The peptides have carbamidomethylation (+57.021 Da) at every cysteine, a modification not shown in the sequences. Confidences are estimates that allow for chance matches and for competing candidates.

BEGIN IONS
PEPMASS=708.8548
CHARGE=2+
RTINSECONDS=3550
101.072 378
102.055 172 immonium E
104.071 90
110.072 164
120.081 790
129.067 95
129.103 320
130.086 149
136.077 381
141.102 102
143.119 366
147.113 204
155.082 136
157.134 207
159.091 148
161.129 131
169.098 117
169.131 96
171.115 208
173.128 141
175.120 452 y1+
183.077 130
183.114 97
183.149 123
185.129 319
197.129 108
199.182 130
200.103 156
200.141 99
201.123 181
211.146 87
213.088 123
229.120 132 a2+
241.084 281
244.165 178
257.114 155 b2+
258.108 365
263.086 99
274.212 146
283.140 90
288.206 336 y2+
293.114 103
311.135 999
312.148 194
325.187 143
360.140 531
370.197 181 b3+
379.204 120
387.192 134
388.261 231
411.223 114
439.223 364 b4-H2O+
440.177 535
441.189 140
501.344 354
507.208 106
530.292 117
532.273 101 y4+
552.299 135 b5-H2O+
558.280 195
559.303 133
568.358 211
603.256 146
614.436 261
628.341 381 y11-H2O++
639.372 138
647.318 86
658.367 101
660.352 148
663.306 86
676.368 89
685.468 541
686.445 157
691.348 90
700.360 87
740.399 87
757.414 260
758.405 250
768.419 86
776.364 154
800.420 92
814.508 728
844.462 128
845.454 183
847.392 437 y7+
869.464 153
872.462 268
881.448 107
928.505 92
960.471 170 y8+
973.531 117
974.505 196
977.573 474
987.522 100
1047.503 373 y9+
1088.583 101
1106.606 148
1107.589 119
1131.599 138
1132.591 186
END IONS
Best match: [Formyl]-DIISIAEDEDLR (moderate)
Measured neutral mass: 1415.695 Da

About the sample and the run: The sample comes from Homo sapiens. Sample details: material: kidney biopsy, formalin-fixed paraffin-embedded; clinical group: focal segmental glomerulosclerosis (children). Proteolytic enzyme: trypsin. Mass spectrometer: Q Exactive HF. Fragmentation method: HCD.